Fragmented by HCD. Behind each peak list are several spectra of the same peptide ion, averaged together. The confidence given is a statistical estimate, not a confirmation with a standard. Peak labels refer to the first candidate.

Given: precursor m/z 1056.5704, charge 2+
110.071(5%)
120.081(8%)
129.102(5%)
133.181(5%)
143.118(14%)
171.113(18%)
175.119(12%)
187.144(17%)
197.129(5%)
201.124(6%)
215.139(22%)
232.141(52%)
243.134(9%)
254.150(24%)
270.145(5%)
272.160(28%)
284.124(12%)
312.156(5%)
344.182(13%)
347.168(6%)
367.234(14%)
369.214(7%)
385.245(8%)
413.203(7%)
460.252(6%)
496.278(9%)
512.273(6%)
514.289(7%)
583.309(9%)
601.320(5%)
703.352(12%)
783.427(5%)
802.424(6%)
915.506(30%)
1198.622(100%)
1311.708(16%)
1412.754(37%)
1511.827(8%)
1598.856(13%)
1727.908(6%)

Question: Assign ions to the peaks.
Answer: 175.119: y1 +R, 232.141: y2 +G, 347.168: y3 +D, 460.252: y4 +L, 703.352: y6 +GW, 802.424: y7 +V, 915.506: y8 +L, 1198.622: y11 +PAD, 1311.708: y12 +L, 1412.754: y13 +T, 1511.827: y14 +V, 1598.856: y15 +S, 1727.908: y16 +E, 171.113: b2 +AV, 272.160: b3 +T, 385.245: b4 +L, 514.289: b5 +E, 601.320: b6 +S, 254.150: b3-H2O, 367.234: b4-H2O, 496.278: b5-H2O, 583.309: b6-H2O, 783.427: b8-H2O, 143.118: a2, 187.144: internal-TL-CO, 197.129: internal-TL-H2O, 201.124: internal-VT, 215.139: internal-TL, 243.134: internal-LE, 284.124: internal-PAD, 344.182: internal-TLE

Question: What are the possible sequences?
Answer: AVTLESVTLPADLVGWLDGR, probability 0.99

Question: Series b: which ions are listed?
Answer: b2, b3, b4, b5 and b6.

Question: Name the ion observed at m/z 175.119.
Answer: Peak m/z 175.119 -> y1: the last residue (R), charge 1+.

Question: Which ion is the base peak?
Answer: m/z 1198.622 is y11: the last 11 residues (PADLVGWLDGR), charge 1+.